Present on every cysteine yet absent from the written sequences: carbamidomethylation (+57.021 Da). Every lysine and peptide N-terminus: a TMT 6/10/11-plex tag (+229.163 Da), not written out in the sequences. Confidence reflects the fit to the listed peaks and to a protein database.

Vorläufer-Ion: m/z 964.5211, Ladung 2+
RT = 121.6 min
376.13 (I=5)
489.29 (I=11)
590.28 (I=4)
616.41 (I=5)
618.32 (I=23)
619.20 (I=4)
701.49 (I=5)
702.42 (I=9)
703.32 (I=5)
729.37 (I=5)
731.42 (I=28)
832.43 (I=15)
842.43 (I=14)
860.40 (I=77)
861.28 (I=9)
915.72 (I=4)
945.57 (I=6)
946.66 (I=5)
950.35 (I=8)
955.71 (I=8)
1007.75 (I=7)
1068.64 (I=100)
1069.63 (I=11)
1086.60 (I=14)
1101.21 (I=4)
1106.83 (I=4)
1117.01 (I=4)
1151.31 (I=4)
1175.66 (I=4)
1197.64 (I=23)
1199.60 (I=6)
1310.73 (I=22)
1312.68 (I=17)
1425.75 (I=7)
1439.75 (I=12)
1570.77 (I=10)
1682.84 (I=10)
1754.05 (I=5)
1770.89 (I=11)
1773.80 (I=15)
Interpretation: GAMELEPELLLQEAR
Match confidence: very strong, 99%
Close rivals: -
Theoretical neutral mass: 1927.0288 Da
Error: -0.6 ppm
Intensity explained: 82%
Bonds covered: 11 of 14
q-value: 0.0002
From protein: Cytokine receptor-like factor 3 (CRLF3, Q8IUI8)
Position in protein: 3-17
Observed mass: 1927.028 Da
Stretches of unproven order: G1-A2, P7-E8, Q12-E13
Ion assignments:
616.41: y5
729.37: y6
1068.64: y9
1197.64: y10
1310.73: y11
1439.75: y12
1570.77: y13
489.29: b3
618.32: b4
731.42: b5
860.40: b6
1086.60: b8
1199.60: b9
1312.68: b10
1425.75: b11
1682.84: b13
1754.05: b14
590.28: a4
832.43: a6
842.43: b6-H2O or y7
955.71: parent-H2O 2+
619.20: b4 isotope
861.28: b6 isotope
1069.63: y9 isotope

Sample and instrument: Organism(s): Homo sapiens. Conditions of this sample: fraction: 17. The digest was prepared with trypsin. Acquired on Orbitrap Fusion Lumos with CID. The fragment scans are low resolution (about ±0.5 m/z).